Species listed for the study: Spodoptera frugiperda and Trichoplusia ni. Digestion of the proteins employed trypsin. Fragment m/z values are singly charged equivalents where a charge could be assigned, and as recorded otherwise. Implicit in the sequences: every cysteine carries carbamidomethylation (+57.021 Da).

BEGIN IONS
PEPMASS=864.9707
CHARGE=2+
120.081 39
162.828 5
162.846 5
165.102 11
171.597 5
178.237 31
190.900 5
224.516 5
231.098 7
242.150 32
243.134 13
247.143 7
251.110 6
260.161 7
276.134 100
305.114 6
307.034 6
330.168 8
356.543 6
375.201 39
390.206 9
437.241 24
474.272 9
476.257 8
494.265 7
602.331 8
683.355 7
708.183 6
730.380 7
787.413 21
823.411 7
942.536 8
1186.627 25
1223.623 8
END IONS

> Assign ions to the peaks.
y(2) 260.161 | y(8) 942.536 | b(2) 276.134 | b(3) 375.201 | b(4) 474.272 | b(5) 602.331 | b(6) 730.380 | b(7) 787.413 | y(2)-H2O 242.150 | y(2)-NH3 243.134 | y(3)-NH3 390.206 | int(VF) 247.143 | int(PPIE) 437.241 | Imm-F 120.081

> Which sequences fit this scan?
FQVVQQGPPIEVFQL, firm

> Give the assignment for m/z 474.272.
m/z 474.272 represents b(4), namely the first 4 residues (FQVV), charge 1+.

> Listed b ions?
b2, b3, b4, b5, b6 and b7.

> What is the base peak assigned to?
The annotation at m/z 276.134 is b(2), which stands for the first 2 residues (FQ), charge 1+.

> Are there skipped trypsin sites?
Zero.